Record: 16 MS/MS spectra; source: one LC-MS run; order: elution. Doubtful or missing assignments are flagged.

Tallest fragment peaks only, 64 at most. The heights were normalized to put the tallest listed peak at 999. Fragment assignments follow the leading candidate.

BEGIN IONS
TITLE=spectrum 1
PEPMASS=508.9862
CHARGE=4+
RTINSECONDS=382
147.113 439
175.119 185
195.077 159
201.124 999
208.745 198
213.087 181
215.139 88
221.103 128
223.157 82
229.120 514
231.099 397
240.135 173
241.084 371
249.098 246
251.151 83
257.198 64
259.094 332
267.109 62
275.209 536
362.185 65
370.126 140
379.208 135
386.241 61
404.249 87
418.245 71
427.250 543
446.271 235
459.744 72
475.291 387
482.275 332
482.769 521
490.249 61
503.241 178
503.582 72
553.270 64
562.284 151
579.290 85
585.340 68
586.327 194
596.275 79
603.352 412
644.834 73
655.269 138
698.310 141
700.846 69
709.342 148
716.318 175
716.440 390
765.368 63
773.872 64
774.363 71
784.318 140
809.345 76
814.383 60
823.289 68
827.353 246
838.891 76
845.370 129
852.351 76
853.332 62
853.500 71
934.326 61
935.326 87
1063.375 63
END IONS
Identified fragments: 147.113 y1; 201.124 a2; 223.157 internal HL-CO; 229.120 b2; 231.099 internal EE-CO; 241.084 internal EE-H2O; 251.151 internal HL; 257.198 y2-H2O; 259.094 internal EE; 275.209 y2; 386.241 y3-H2O; 404.249 y3; 418.245 y7-H2O++; 427.250 y7++; 475.291 y4; 482.275 y8-H2O++; 482.769 y8-NH3++; 585.340 y5-H2O; 586.327 y5-NH3; 603.352 y5; 644.834 y10++; 700.846 y11-NH3++; 709.342 y11++; 716.440 y6; 765.368 y12-NH3++; 773.872 y12++; 853.500 y7
Peptide call: VEEEEERC[Trioxidation]QHLQAEKK, 85%

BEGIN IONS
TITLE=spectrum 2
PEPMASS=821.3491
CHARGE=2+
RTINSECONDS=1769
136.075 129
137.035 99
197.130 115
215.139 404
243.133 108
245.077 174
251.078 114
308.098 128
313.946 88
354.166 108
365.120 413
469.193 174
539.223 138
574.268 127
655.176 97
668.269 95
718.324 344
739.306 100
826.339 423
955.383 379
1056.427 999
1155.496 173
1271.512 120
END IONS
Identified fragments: 215.139 a2; 243.133 b2; 245.077 internal ED; 354.166 b3-H2O; 469.193 b4-H2O; 539.223 y4; 668.269 y5; 739.306 y6; 826.339 y7; 955.383 y8; 1056.427 y9; 1155.496 y10
Peptide call: ELEDVTESAESM[Dioxidation]NR, 85%

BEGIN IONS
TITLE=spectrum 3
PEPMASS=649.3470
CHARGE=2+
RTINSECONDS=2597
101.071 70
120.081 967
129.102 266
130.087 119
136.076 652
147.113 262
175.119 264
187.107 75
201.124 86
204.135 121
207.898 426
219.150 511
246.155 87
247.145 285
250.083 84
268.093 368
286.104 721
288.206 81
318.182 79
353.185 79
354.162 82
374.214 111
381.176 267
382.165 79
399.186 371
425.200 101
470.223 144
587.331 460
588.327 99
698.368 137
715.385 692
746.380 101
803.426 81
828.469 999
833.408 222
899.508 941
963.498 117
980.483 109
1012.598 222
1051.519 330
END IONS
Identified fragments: 101.071 Q immonium; 175.119 y1; 246.155 y2; 268.093 b2-H2O; 286.104 b2; 374.214 y3; 381.176 b3-H2O; 382.165 b3-NH3; 399.186 b3; 470.223 b4; 587.331 y5; 698.368 y6-NH3; 715.385 y6; 828.469 y7; 899.508 y8; 1012.598 y9
Peptide call: [Acetyl]-ENLALQNVQAR, 80%

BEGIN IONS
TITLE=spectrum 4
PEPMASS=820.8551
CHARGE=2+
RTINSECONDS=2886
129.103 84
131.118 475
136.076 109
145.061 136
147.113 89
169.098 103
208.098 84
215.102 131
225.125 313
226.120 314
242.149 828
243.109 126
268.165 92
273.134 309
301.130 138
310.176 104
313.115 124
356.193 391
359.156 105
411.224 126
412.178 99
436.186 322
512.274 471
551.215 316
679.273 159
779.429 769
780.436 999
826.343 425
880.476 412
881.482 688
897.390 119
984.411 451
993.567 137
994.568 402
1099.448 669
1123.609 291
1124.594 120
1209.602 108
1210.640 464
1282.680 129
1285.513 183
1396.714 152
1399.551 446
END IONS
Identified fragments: 129.103 y1-H2O; 147.113 y1; 225.125 b2-NH3; 242.149 b2; 356.193 b3; 436.186 y3; 551.215 y4; 679.273 y5; 826.343 y6; 897.390 y7; 984.411 y8; 1099.448 y9; 1285.513 y10; 1399.551 y11
Peptide call: LQNWN[Deamidated]SAFQDC[Carbamidomethyl]EK, 99%

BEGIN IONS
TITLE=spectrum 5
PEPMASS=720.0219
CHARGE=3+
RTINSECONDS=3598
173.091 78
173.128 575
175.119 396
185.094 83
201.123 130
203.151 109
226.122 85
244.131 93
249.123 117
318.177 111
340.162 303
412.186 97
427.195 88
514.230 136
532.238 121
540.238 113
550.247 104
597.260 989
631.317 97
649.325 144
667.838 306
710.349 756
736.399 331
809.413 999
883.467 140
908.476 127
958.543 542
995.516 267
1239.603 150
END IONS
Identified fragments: 173.091 internal TA; 175.119 y1; 249.123 a2; 340.162 internal PGGQ; 427.195 internal PGGQS; 532.238 b5-H2O; 540.238 y4; 550.247 b5; 597.260 y5; 631.317 b6-H2O; 649.325 b6; 667.838 y13++; 710.349 y6; 809.413 y7; 908.476 y8; 995.516 y9
Peptide call: EFTTAVSSPGGQSVVLGSYDR with an M+1 precursor, 99%

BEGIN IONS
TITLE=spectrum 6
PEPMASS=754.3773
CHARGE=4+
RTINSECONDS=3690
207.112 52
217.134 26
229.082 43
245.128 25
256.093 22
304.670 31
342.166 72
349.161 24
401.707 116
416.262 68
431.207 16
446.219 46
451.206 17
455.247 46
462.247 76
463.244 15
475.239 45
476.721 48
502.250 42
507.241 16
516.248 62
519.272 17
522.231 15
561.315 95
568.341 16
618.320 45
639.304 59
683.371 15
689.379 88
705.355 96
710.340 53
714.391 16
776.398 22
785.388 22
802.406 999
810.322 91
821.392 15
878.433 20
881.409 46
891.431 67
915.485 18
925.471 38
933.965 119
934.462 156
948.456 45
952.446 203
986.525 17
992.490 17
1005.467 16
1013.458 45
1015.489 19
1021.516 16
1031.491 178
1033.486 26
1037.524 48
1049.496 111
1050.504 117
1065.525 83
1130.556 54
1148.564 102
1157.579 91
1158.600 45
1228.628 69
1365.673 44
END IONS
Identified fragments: 217.134 internal PF-CO; 245.128 internal PF; 349.161 b3; 401.707 y7++; 416.262 y3; 431.207 internal PFW; 446.219 b8++; 462.247 b4; 516.248 b10-H2O++; 561.315 b5; 618.320 y5; 639.304 internal PFWAH; 689.379 b6; 705.355 y6; 710.340 internal PFWAHA; 776.398 b7; 802.406 y7; 891.431 b8; 915.485 y8; 933.965 y17++; 934.462 y17++ iso1; 948.456 b9; 986.525 y9; 1031.491 b10-H2O; 1049.496 b10; 1050.504 b20++; 1130.556 b11-H2O; 1148.564 b11; 1157.579 y11; 1228.628 y12; 1365.673 y13
Peptide call: [Carbamidomethyl]-GPHLVQSDGTVPFWAHAGNAIPSSDQIR, 45% or GPH[Carbamidomethyl]LVQSDGTVPFWAHAGNAIPSSDQIR, 30%

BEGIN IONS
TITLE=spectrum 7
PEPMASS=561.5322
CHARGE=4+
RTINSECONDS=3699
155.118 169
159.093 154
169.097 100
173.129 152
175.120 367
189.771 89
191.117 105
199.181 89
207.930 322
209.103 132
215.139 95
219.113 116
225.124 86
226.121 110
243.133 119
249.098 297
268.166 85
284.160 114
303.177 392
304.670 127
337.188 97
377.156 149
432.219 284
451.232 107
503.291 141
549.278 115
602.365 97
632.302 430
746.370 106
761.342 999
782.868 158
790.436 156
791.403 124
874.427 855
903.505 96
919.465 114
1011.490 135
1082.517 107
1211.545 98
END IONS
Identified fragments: 175.120 y1; 209.103 internal AH; 215.139 internal EL-CO; 225.124 internal EL-H2O; 243.133 internal EL; 284.160 b2; 303.177 y3; 432.219 y4; 451.232 b7-H2O++; 549.278 b4; 632.302 y6; 761.342 y7; 782.868 y14-NH3++; 874.427 y8; 919.465 b7; 1011.490 y9; 1082.517 y10
Peptide call: [Acetyl]-LQQHIQELEAHLEAEEGAR, 85%

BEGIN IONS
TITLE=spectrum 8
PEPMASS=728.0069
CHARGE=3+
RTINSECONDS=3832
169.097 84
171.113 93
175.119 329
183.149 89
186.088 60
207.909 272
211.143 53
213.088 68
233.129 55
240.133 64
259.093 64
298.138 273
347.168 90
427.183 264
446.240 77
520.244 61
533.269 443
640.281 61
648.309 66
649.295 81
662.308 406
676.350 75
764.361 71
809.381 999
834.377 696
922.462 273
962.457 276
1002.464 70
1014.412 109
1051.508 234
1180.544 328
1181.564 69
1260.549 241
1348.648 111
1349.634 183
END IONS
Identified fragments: 169.097 internal PA; 175.119 y1; 186.088 internal GQ; 213.088 internal PD; 259.093 internal EE; 298.138 internal PAE; 347.168 y3; 427.183 internal PAEE; 446.240 y4; 533.269 y5; 649.295 b6; 662.308 y6; 809.381 y7; 834.377 b8; 922.462 y8; 1002.464 b10; 1051.508 y9; 1180.544 y10; 1260.549 b12; 1348.648 y12
Peptide call: GHPDLQ[Deamidated]GQPAEEIFESVGDR, 50% or GHPDLQGQ[Deamidated]PAEEIFESVGDR, 45%

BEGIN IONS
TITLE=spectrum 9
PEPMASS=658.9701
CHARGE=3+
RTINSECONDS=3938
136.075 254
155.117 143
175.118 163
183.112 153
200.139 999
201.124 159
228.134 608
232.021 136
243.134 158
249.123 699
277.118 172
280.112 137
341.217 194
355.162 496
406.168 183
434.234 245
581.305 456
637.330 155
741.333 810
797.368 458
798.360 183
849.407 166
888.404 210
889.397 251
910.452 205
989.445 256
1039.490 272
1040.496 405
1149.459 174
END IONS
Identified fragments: 175.118 y1; 200.139 a2; 228.134 b2; 243.134 internal IE; 249.123 internal TF; 341.217 b3; 355.162 internal PEQ; 434.234 y4; 581.305 y5; 741.333 y6; 888.404 y7; 989.445 y8
Peptide call: NLIEPEQC[Carbamidomethyl]TFC[Carbamidomethyl]FTASR with an M+2 precursor, 99%

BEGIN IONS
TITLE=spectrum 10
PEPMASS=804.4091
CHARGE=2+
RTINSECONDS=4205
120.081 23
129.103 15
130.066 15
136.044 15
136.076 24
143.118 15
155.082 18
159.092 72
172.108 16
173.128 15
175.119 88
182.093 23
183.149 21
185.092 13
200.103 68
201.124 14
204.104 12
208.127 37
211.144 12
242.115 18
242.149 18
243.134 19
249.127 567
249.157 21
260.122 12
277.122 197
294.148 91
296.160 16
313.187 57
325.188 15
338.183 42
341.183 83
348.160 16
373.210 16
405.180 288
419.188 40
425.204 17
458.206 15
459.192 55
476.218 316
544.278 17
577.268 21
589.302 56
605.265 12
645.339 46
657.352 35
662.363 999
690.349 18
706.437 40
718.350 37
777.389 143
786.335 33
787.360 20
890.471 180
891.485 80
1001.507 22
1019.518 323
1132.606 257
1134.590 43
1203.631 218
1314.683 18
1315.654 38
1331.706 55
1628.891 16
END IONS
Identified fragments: 136.044 a1; 136.076 Y immonium; 172.108 internal QA-CO; 175.119 y1; 200.103 internal QA; 242.149 internal IQ; 243.134 internal LE; 249.127 a2; 277.122 b2; 313.187 internal IQA; 325.188 internal PNL; 338.183 y2; 405.180 b3; 458.206 b4-H2O; 459.192 b4-NH3; 476.218 b4; 589.302 b5; 645.339 y5-NH3; 657.352 y11-H2O++; 662.363 y5; 690.349 a6; 718.350 b6; 777.389 y6; 890.471 y7; 1001.507 y8-H2O; 1019.518 y8; 1132.606 y9; 1203.631 y10; 1331.706 y11
Peptide call: M[Dioxidation]IQALELDPNLYR, 85%

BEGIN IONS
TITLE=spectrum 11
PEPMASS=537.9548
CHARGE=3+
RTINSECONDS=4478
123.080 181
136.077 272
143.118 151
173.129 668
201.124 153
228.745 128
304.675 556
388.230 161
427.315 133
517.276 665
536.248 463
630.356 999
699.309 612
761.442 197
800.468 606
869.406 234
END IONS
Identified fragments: 136.077 Y immonium; 388.230 y3; 517.276 y4; 536.248 b4; 630.356 y5; 699.309 b5; 800.468 y7; 869.406 b7
Peptide call: [Acetyl]-HQVEYLGLLENVR, 85%

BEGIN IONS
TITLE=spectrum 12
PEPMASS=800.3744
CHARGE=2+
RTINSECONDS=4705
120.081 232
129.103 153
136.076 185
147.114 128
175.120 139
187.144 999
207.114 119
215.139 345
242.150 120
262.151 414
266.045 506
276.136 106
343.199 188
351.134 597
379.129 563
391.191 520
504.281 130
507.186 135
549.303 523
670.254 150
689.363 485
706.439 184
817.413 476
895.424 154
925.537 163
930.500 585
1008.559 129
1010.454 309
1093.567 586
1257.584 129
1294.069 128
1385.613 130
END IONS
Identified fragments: 136.076 Y immonium; 175.120 y1; 242.150 internal IQ; 262.151 y2; 266.045 b3; 351.134 a4; 379.129 b4; 391.191 y3; 504.281 y4; 507.186 b5; 670.254 b6; 689.363 y6; 817.413 y7; 930.500 y8; 1093.567 y9
Peptide call: C[Trioxidation]GGIQYLQNAIESR, 85%

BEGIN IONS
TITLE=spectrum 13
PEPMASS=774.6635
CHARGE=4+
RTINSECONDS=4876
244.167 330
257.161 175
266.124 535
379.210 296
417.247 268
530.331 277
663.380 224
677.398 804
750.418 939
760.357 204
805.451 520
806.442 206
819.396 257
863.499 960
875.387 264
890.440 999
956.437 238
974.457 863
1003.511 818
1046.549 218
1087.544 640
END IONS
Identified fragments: 244.167 y2; 257.161 internal QK; 266.124 b2; 379.210 b3; 663.380 y5; 750.418 y6; 819.396 b7; 863.499 y7; 890.440 b8; 1003.511 b9
Peptide call: HQLPLDDALLSFAHANC[Carbamidomethyl]TLIISYQKPK with an M+2 precursor, 85%

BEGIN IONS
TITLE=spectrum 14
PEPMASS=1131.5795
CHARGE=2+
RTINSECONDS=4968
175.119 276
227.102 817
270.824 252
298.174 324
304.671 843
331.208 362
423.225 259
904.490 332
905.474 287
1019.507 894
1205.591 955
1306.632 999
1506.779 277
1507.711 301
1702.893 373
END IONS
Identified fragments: 175.119 y1; 227.102 internal PE; 298.174 internal PVT; 331.208 y3; 423.225 internal PEPV; 905.474 y9; 1019.507 y10; 1205.591 y11; 1306.632 y12; 1506.779 y14; 1702.893 y16
Peptide call: GYLPEPVTVTWNSGTLTN[Deamidated]GVR, 85%

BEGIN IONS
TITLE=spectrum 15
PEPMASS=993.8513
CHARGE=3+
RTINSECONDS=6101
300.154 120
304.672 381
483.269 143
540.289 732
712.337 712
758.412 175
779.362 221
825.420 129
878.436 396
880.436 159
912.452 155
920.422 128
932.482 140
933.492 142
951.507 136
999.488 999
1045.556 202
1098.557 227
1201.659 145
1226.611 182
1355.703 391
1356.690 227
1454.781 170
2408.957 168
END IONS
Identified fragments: 300.154 internal EGI; 483.269 y5; 540.289 y6; 712.337 y8; 825.420 y9; 912.452 y10; 932.482 b17-H2O++; 999.488 y11; 1098.557 y12; 1226.611 y13; 1355.703 b12; 1454.781 b13
Peptide call: LTAEIWKDVEGIVGLEQVSSLGDGPPGGR, 90%

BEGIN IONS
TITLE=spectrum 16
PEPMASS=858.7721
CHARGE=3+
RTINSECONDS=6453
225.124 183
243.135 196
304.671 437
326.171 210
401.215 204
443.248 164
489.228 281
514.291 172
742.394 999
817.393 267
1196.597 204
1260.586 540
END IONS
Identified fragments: 225.124 b2-H2O; 243.135 b2; 326.171 b3-H2O; 401.215 y3; 443.248 b4; 514.291 b5; 742.394 y6; 817.393 b8; 1196.597 y10-CH4SO; 1260.586 y10
Peptide call: [Acetyl]-LSTVASTDILATVLEEM[Oxidation]PPFPER, 40%

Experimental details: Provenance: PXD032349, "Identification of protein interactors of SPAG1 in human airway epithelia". The sample material stems from Homo sapiens. Protease used: trypsin. Instrument used: Q Exactive HF. Fragmentation used: HCD.